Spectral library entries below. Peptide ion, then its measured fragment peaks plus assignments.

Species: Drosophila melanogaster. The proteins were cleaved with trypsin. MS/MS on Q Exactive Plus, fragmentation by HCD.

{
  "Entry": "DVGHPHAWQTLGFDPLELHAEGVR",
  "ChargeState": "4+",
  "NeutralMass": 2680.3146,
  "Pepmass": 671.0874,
  "peakList": [[187.108, 27, "a_2"], [187.144, 14, "internal TL-CO"], [197.129, 8, "internal TL-H2O"], [199.181, 16], [201.124, 24], [211.144, 8, "internal PL"], [215.103, 7, "b_2"], [215.139, 8, "internal TL"], [227.176, 7], [229.119, 9], [235.119, 8, "internal HP"], [244.166, 9], [249.160, 8], [331.209, 10, "y_3"], [334.678, 7, "y_6^2+"], [340.187, 9, "internal PLE"], [344.145, 9], [344.198, 8], [381.189, 8, "a_4"], [409.184, 15, "b_4"], [415.182, 8], [436.712, 9], [450.709, 9, "b_8^2+"], [455.740, 7, "y_8^2+"], [459.223, 7], [460.252, 19, "y_4"], [514.739, 29, "b_9^2+"], [531.289, 25, "y_5"], [556.258, 39, "b_10-H2O^2+"], [560.810, 100, "y_10^2+"], [565.263, 20, "b_10^2+"], [579.273, 13], [618.323, 19, "y_11^2+"], [637.355, 8], [643.296, 8, "b_6"], [650.315, 9, "b_12^2+"], [668.348, 40, "y_6"], [672.875, 63], [686.890, 19], [691.858, 11, "y_12^2+"], [714.332, 21, "b_7"], [720.368, 44, "y_13^2+"], [743.432, 22], [746.341, 7], [758.388, 9, "y_20^3+"], [776.910, 16, "y_14^2+"], [781.364, 6, "b_14^2+"], [781.434, 24, "y_7"], [799.973, 14], [813.896, 7], [819.877, 7], [827.436, 10, "y_15^2+"], [835.493, 10], [868.403, 11], [885.460, 14], [891.943, 19], [893.008, 24], [900.412, 18, "b_8"], [910.474, 27, "y_8"], [1028.467, 9, "b_9"], [1111.508, 8, "b_10-H2O"], [1120.612, 34, "y_10"], [1129.536, 6], [1235.640, 7, "y_11"]]
}
P(correct): 0.99

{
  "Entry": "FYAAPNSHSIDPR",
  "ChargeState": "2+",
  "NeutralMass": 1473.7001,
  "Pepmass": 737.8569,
  "peakList": [[110.072, 1, "Imm-H"], [120.081, 5, "Imm-F"], [129.103, 3], [133.727, 2], [136.076, 4, "Imm-Y"], [147.113, 2], [175.119, 6, "y_1"], [244.166, 1], [248.161, 1], [254.161, 2, "y_2-H2O"], [255.145, 3, "y_2-NH3"], [272.172, 100, "y_2"], [283.144, 7, "a_2"], [306.145, 1, "internal YAA"], [311.139, 8, "b_2"], [382.176, 12, "b_3"], [453.213, 2, "b_4"], [511.755, 2, "y_9^2+"], [582.792, 1, "y_11^2+"], [587.317, 1, "y_5"], [598.292, 2], [674.345, 3], [724.375, 1, "y_6"], [733.328, 1, "b_7-H2O"], [734.311, 1, "b_7-NH3"], [751.337, 13, "b_7"], [822.374, 4], [888.401, 1, "b_8"], [893.411, 4], [975.432, 1, "b_9"], [1022.502, 14, "y_9"], [1030.588, 1], [1093.536, 2, "y_10"], [1164.577, 4, "y_11"], [1185.534, 1, "b_11-H2O"], [1186.514, 2, "b_11-NH3"], [1203.404, 1], [1203.543, 30, "b_11"]]
}
P(correct): 0.99